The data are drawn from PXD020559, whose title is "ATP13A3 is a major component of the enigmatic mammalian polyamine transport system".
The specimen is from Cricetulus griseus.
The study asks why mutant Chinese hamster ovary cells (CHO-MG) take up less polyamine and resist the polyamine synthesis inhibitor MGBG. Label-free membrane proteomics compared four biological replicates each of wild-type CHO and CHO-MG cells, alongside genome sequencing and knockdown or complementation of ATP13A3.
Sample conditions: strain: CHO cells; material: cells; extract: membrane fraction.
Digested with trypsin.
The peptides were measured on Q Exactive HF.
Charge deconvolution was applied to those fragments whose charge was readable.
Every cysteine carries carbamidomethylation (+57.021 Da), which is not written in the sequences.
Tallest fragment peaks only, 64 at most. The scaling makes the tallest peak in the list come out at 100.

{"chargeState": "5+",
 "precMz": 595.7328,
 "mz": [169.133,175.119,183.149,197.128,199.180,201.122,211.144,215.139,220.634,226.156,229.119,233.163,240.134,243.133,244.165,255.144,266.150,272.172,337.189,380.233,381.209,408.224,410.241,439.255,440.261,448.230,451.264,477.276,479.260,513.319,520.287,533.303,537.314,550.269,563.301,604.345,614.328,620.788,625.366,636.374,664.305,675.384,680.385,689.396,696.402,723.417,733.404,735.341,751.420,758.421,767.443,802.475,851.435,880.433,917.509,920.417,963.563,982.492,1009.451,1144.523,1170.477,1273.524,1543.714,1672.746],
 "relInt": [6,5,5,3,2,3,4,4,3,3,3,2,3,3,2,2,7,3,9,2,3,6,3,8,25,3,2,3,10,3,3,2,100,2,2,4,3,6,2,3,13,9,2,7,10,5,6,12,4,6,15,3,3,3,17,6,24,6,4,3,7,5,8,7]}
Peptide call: KPAAGLSAAPVPPAAAAPLLDLGSDSVPPAPR
Confidence: 90%
Modifications: none
Calculated monoisotopic mass: 2973.6288 Da
Precursor error: -0.4 ppm
Share of listed intensity explained: 63%
Backbone bonds with an ion: 12 of 31
Taxon: Cricetulus griseus
Ions assigned:
internal-PV-CO: 169.133
y1: 175.119
internal-PL-CO: 183.149
internal-PV: 197.128
internal-LS: 201.122
internal-PL: 211.144
y4(2+): 220.634
b2: 226.156
internal-LD: 229.119
internal-PAA: 240.134
y2-NH3: 255.144
internal-PPA: 266.150
y2: 272.172
internal-PPAA: 337.189
b5-NH3: 408.224
internal-PAAGL: 410.241
internal-PLLD: 439.255
y4: 440.261
internal-PPAAAA: 479.260
y5-NH3: 520.287
y5: 537.314
b7: 625.366
y6: 636.374
b8: 696.402
y7: 723.417
y15-H2O(2+): 758.421
b9: 767.443
b11: 963.563
y10: 982.492